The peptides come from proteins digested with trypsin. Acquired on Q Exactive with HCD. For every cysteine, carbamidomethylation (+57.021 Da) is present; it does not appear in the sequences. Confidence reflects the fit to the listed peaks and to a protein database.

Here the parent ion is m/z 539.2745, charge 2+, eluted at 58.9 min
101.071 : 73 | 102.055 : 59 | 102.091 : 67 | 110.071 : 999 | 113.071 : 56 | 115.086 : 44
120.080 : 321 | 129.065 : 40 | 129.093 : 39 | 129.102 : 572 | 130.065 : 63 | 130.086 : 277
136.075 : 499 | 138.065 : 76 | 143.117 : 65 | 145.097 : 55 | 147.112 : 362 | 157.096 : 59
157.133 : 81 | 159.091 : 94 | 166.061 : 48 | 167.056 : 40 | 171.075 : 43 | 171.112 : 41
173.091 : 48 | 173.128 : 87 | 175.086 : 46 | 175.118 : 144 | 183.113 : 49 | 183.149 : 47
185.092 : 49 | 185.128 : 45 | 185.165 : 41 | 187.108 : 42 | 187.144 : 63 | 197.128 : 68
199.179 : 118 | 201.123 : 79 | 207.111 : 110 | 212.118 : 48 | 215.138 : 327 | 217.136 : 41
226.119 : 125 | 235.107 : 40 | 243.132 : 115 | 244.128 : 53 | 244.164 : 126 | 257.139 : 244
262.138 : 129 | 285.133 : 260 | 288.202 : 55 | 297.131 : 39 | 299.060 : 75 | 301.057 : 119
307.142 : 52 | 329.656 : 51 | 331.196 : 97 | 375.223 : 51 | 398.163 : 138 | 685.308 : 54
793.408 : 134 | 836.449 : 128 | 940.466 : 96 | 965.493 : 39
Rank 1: HFMLSSLDK, confident, 99%
Modifications: none | Formula: C48H76N12O14S | Theoretical neutral mass: 1076.5325 Da | Backbone bonds with an ion: 4 of 8 | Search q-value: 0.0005 | Precursor neutral mass: 1076.534 Da | Residues whose order the peaks leave open: H1-F2, M3-S6
Explained peaks:
m/z 110.071: imm(H)
m/z 129.102: y1-H2O
m/z 147.112: y1
m/z 120.080: imm(F)
m/z 130.086: y1-NH3
m/z 285.133: b2
m/z 257.139: a2
m/z 398.163: b3-H2O
m/z 793.408: y7
m/z 262.138: y2
m/z 173.128: int(LS-CO)
m/z 201.123: int(LS)
m/z 685.308: b6-H2O
m/z 244.128: y2-H2O
m/z 375.223: y3
m/z 183.113: int(LS-H2O)